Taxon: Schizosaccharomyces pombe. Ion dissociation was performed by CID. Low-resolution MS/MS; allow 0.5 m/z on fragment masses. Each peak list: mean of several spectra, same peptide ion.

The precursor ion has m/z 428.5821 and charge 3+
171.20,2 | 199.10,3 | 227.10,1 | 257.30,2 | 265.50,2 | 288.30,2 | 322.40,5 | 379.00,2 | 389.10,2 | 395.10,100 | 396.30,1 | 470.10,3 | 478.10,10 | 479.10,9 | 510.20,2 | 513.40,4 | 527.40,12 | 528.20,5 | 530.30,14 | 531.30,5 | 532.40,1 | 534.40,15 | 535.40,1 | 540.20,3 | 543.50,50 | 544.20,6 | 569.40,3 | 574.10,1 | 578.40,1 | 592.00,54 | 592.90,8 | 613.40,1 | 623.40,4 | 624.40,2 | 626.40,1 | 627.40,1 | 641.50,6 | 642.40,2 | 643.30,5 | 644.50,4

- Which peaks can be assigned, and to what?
  530.30  y4
643.30  y5
322.40  y5^2+
543.50  y9^2+
592.00  y10^2+
395.10  y10^3+
199.10  b2
569.40  b10^2+
534.40  y9-H2O^2+
531.30  y4 iso1

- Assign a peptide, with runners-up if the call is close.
  1. TPEEALINLRK	99%